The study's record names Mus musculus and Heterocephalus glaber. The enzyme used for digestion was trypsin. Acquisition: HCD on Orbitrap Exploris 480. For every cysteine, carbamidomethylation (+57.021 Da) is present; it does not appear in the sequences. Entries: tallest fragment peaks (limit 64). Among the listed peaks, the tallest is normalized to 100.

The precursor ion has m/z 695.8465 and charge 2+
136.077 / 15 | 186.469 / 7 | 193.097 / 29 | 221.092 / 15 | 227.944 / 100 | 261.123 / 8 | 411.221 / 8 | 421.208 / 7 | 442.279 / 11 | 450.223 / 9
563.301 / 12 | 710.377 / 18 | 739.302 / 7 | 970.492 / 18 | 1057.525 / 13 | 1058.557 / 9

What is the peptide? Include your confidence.
GYISPYFIDTSK
ID confidence: very strong, 99%

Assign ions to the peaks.
* 136.077 = imm. Y
* 193.097 = a2
* 221.092 = b2
* 261.123 = internal PY
* 421.208 = b4
* 450.223 = y4
* 563.301 = y5
* 710.377 = y6
* 970.492 = y8
* 1057.525 = y9

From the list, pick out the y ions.
y4, y5, y6, y8 and y9.

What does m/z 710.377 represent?
The ion y6 gives the peak at m/z 710.377; it corresponds to the last 6 residues (FIDTSK), charge 1+.